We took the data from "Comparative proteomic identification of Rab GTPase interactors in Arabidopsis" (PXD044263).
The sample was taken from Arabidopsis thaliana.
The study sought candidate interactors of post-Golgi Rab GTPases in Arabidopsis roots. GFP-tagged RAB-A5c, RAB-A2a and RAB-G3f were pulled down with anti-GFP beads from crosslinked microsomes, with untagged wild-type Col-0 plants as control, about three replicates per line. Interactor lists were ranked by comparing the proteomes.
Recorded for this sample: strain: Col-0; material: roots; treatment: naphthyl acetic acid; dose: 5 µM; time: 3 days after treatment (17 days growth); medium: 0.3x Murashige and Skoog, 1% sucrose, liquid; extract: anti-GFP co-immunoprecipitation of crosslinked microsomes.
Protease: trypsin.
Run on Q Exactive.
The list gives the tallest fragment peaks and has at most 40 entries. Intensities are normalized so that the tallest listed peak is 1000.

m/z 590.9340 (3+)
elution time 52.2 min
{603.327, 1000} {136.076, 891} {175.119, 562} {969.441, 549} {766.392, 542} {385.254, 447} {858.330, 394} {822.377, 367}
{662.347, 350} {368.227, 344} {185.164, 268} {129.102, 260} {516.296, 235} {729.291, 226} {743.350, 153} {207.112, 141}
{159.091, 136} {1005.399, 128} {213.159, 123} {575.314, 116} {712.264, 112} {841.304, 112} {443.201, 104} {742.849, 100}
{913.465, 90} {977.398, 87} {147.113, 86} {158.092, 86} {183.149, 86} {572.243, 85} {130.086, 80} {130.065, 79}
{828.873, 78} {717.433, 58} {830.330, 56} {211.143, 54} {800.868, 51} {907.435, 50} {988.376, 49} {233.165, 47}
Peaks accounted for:
y1: 175.12
y3: 385.25
y4: 516.30
y5: 603.33
y6: 766.39
y7: 913.47
y12^2: 742.85
y14^2: 828.87
b7: 729.29
b8: 858.33
b9: 1005.40
y1-17: 158.09
y3-17: 368.23
b7-17: 712.26
b8-17: 841.30
b9-17: 988.38
a9: 977.40
internal PL-28: 183.15
internal PL: 211.14
internal DGRN: 443.20
Imm-Y: 136.08
y12^2+i: 743.35
Sequence: NGDGRNDEFYSMPLR, probability 99%
Modifications: none
Chemical formula: C74H111N23O26S
Monoisotopic mass: 1769.7791 Da
Error: +0.6 ppm
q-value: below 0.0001
Observed mass: 1769.780 Da
Order taken from the database: G2-D3, G4-D7, P13-L14